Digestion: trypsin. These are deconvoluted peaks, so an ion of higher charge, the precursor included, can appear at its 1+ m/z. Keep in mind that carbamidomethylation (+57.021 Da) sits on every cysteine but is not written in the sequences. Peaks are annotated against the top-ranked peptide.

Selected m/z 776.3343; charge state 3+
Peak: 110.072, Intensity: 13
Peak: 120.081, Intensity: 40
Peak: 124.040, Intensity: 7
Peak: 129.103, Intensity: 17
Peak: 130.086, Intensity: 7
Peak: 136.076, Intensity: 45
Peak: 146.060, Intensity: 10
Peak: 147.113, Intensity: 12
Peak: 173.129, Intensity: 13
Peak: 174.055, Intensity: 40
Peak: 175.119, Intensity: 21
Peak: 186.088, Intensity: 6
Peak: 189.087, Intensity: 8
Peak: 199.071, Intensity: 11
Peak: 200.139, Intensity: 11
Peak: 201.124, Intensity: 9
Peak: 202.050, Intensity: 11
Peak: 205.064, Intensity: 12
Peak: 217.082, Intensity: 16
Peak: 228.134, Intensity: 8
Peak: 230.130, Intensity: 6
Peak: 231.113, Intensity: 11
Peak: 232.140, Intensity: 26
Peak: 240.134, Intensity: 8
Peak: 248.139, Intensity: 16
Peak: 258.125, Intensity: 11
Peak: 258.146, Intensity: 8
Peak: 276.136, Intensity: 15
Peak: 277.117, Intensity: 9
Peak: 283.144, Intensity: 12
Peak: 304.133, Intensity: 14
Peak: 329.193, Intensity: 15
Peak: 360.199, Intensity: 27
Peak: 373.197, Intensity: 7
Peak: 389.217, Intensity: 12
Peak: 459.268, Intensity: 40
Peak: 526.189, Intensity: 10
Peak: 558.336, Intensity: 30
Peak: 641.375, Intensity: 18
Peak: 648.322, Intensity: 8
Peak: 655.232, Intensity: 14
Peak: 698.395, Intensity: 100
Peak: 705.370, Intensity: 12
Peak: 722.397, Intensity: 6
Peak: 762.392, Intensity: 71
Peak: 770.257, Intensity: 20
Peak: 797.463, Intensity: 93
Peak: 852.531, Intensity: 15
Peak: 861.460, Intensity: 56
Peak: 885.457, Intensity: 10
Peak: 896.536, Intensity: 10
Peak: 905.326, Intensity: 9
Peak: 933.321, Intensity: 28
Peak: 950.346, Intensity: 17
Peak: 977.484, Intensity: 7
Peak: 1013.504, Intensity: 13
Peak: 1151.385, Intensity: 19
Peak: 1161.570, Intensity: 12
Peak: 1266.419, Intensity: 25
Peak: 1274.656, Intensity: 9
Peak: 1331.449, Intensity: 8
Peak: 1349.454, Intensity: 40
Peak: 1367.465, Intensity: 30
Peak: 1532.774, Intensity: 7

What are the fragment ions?
y1 +R = 175.119, y2 +G = 232.140, y3 +Q = 360.199, y4 +V = 459.268, y5 +V = 558.336, y6 +M(ox) = 705.370, y7 +G = 762.392, y8 +V = 861.460, b5 = 526.189, b6 +E = 655.232, b7 +D = 770.257, b8 +Y = 933.321, b9 +W(diox) = 1151.385, b10 +D = 1266.419, b11 +T = 1367.465, y6-CH4SO = 641.375, y7-CH4SO = 698.395, y8-CH4SO = 797.463, y9-CH4SO = 896.536, b11-H2O = 1349.454, a8 = 905.326, int(TV-CO) = 173.129, int(QG) = 186.088, int(SE-CO) = 189.087, int(SE-H2O) = 199.071, int(VQ-CO) = 200.139, int(TV) = 201.124, int(GM(ox)) = 205.064, int(SE) = 217.082, int(VQ) = 228.134, int(VGM(ox)) = 304.133, imm. H = 110.072, imm. Y = 136.076

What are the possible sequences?
GSEDHEDYW(diox)DTVVGM(ox)VVQGR 90%

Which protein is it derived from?
Nuclear pore complex protein Nup85 (LOC118263953, A0A9R0CX24, Spodoptera frugiperda), residues 200 to 219; the same sequence is also encoded elsewhere (other genes: 1).

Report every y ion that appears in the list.
y1, y2, y3, y4, y5, y6, y7 and y8.

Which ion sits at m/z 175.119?
The peak at m/z 175.119 belongs to y1, i.e. the last residue (R), charge 1+.